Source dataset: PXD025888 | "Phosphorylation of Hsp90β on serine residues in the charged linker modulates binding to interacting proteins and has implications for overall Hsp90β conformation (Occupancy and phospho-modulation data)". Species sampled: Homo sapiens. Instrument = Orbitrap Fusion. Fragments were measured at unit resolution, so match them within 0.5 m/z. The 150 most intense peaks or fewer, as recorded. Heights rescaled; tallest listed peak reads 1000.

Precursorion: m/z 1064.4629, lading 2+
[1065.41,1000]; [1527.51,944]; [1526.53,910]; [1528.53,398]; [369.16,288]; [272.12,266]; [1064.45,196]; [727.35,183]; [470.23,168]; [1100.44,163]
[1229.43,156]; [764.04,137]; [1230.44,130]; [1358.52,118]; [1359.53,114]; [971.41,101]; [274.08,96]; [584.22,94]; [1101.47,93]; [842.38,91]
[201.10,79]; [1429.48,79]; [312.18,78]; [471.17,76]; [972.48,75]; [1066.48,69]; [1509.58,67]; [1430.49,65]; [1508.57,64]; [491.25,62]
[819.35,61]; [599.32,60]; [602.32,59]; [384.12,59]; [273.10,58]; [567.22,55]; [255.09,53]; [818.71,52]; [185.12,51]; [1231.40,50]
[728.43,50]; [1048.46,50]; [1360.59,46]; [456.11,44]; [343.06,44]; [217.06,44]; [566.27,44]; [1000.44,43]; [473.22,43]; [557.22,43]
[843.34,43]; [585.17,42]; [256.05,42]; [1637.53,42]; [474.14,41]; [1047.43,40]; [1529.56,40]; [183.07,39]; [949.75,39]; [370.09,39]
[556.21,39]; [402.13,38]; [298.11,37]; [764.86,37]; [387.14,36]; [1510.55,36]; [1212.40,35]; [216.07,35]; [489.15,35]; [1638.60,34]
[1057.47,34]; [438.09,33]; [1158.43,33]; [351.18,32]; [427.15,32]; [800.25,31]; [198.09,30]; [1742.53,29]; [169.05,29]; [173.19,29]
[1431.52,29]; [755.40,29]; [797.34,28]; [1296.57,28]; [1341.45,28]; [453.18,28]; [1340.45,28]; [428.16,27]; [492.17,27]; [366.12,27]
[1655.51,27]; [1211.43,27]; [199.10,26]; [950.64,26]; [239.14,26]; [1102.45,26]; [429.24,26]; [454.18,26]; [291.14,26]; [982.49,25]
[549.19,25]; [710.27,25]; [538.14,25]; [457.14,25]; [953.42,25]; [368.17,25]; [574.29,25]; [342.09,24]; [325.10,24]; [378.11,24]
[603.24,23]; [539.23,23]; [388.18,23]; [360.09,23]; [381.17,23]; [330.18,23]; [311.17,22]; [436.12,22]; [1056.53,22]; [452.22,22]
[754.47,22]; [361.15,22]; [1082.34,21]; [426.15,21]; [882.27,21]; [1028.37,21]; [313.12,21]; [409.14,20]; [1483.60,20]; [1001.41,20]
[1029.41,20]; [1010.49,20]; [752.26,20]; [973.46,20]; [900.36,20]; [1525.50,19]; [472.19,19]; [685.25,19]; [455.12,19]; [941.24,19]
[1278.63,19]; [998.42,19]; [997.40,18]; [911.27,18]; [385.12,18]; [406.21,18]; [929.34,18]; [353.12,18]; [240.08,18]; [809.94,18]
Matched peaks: 185.12: y_1 +R[Label:13C(6)15N(4)]; 272.12: y_2 +S; 369.16: y_3 +P; 470.23: y_4 +T; 599.32: y_5 +E; 727.35: y_6 +Q; 842.38: y_7 +D; 971.41: y_8 +E; 1100.44: y_9 +E; 1229.43: y_10 +E; 1358.52: y_11 +E; 1429.48: y_12 +A; 1526.53: y_13 +P; 764.04: y_13^2; 201.10: b_2 +LS; 330.18: b_3 +E; 387.14: b_4 +G; 602.32: b_6 +SQ; 1028.37: b_10; 255.09: y_2-NH3; 351.18: y_3-H2O; 452.22: y_4-H2O; 453.18: y_4-NH3; 710.27: y_6-NH3; 953.42: y_8-H2O; 1211.43: y_10-H2O; 1341.45: y_11-NH3; 1508.57: y_13-H2O; 1509.58: y_13-NH3; 183.07: b_2-H2O; 312.18: b_3-H2O; 456.11: b_5-H2O; 584.22: b_6-H2O; 752.26: b_8-H2O; 882.27: b_9-NH3; 1010.49: b_10-H2O; 173.19: a_2; 574.29: a_6; 1000.44: a_10; 370.09: y_3 13C; 603.24: b_6 13C; 728.43: y_6 13C; 843.34: y_7 13C; 972.48: y_8 13C; 1101.47: y_9 13C; 1230.44: y_10 13C; 1359.53: y_11 13C; 1430.49: y_12 13C; 1510.55: y_13-NH3 13C; 1527.51: y_13 13C
Ranked matches: {"LSEGSQPAEEEEDQETPSR[Label:13C(6)15N(4)]": "99%"}
PTMs: a heavy SILAC label on R19 | Elemental formula: C78[13C]6H132N20[15N]4O40 | Theoretical neutral mass: 2126.9115 Da | Bond coverage: 16 of 18